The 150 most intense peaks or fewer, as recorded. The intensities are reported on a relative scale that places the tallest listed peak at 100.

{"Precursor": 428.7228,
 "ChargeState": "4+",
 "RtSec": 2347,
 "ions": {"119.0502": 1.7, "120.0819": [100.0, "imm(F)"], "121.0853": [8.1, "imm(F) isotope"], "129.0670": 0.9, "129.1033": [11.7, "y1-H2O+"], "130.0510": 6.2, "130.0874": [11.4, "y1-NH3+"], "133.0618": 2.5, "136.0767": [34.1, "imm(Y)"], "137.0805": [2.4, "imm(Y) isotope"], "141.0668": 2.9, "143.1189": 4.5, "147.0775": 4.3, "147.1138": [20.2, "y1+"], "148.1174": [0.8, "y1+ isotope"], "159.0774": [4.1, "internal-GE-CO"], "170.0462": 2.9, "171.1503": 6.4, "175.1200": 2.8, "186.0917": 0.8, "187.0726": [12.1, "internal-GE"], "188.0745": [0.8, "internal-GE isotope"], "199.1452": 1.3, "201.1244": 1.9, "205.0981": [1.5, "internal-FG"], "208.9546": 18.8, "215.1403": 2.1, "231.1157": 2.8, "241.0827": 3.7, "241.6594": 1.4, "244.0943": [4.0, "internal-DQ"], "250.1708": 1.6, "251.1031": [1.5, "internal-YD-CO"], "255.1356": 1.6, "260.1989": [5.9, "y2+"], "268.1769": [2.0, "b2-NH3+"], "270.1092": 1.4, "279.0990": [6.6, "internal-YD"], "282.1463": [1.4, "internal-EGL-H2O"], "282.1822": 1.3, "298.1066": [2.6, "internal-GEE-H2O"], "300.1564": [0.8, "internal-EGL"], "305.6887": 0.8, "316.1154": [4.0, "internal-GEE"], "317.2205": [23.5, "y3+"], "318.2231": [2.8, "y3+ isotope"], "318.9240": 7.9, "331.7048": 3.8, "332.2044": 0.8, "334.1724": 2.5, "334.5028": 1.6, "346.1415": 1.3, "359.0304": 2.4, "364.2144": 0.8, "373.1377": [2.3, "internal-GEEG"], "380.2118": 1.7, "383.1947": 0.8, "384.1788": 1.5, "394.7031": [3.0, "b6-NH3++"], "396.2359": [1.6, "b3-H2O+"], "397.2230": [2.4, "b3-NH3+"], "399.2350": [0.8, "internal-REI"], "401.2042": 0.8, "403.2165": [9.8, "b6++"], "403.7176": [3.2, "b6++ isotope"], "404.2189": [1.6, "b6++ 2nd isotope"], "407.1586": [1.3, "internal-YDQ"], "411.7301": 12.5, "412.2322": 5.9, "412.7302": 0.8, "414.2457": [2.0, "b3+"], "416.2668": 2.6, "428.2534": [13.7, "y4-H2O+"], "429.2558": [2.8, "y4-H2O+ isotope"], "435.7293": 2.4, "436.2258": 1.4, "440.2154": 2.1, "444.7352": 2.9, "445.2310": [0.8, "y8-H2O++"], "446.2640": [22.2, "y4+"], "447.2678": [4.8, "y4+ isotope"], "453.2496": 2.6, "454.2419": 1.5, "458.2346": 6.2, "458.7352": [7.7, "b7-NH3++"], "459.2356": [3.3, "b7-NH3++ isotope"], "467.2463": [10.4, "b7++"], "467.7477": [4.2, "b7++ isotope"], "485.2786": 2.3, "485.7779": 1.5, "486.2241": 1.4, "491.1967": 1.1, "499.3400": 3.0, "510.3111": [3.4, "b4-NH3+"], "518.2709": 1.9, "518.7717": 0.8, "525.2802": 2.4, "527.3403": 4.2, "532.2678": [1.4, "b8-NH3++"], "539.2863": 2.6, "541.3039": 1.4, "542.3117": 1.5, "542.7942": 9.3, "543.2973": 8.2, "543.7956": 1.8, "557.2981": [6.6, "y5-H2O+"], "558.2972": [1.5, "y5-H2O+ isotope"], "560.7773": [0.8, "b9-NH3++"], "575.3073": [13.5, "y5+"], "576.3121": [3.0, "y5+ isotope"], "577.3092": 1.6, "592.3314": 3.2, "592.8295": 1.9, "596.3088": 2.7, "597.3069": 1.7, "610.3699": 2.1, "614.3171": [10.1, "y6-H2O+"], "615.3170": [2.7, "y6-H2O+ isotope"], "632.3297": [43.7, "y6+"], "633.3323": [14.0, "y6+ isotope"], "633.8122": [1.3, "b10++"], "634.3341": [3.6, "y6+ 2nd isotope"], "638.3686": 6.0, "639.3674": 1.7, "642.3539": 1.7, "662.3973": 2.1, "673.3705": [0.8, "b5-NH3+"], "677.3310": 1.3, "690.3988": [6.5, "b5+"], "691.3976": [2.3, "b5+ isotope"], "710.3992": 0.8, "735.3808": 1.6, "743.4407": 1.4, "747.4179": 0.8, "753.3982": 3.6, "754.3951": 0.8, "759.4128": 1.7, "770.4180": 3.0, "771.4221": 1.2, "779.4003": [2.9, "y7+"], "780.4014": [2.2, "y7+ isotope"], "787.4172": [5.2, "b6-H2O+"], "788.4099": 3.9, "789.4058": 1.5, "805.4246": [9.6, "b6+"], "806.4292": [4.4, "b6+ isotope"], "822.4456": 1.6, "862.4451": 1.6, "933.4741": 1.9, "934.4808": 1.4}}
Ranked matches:
1) KREIYDQFGEEGLK: 99%
Mods: none
Molecular formula: C76H118N20O25
Calculated mass: 1710.8577 Da
Mass error: +2.6 ppm
Explained intensity: 68%
Backbone bonds with an ion: 10 of 13
Protein match: DnaJ homolog subfamily B member 4 (DNAJB4, Q9UDY4)
Precursor neutral mass: 1710.862 Da
Residues the ladder does not order: K1-E3, I4-Y5

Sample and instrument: Sampled organism(s): Homo sapiens. The proteins had been digested by trypsin. Fragment ions were generated by HCD.